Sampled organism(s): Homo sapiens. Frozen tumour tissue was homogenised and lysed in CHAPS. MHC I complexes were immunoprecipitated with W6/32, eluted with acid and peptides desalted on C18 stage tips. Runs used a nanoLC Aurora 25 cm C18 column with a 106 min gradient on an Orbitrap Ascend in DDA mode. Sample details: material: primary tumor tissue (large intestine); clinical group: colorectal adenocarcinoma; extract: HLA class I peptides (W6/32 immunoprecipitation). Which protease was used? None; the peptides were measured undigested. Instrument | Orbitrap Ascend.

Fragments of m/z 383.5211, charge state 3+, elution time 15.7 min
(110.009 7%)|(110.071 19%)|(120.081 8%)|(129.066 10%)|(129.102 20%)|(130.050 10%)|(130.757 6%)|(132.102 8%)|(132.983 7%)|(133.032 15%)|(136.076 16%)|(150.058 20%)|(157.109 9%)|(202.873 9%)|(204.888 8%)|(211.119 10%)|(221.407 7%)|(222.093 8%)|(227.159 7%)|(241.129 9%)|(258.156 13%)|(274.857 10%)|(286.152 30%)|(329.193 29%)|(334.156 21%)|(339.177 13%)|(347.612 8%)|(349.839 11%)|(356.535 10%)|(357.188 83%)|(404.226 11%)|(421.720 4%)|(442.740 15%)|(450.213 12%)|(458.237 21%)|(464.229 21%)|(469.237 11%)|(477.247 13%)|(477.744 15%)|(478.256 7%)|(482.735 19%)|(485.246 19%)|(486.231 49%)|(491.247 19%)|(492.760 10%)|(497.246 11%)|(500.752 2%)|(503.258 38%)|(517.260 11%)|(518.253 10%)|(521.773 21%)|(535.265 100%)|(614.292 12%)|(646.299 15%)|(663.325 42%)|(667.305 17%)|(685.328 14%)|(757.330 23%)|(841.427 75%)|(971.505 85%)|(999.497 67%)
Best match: REAEQARASM
P(correct): 0.99
Formula: C44H77N17O17S
Error: +0.9 ppm
Bonds covered: 7 of 9
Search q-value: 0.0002
Protein: Differentially expressed in FDCP 6 homolog (DEF6, Q9H4E7)
Taxon: Homo sapiens
Peak annotations:
y5 535.265
a9 971.505
b3 357.188
b7 841.427
b9 999.497
b4 486.231
y6 663.325
b2 286.152
a3 329.193
a4 458.237
y4 464.229
y1 150.058
EQAR internal 485.246
b9-H2O++ 491.247
y6-NH3 646.299
b6 685.328
a2 258.156
b3-H2O 339.177
b5 614.292
y5-H2O 517.260